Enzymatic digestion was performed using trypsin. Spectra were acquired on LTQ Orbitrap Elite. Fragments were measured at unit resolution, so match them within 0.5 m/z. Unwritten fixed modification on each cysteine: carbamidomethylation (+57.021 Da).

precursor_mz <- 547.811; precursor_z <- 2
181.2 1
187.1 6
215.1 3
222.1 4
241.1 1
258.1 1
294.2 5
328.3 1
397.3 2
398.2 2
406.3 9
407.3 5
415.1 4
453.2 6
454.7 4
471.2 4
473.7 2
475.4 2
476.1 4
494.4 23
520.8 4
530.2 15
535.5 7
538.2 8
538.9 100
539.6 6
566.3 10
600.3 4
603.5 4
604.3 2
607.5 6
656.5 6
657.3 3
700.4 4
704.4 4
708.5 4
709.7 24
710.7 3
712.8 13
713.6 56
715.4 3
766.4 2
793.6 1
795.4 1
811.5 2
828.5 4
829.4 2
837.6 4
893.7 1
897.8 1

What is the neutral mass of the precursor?
A neutral mass of 1093.607 Da follows from (m/z − 1.00728) × 2.

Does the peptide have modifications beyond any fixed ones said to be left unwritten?
Yep: a heavy SILAC label on R9.

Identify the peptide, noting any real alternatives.
1. QEETISIIR[+6.0201] | almost certain

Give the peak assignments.
181.2 -> y1; 241.1 -> b2-NH3; 258.1 -> b2; 294.2 -> y2; 471.2 -> b4-NH3; 494.4 -> y4; 538.9 -> parent-H2O 2+; 607.5 -> y5; 708.5 -> y6; 837.6 -> y7

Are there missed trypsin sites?
It has none.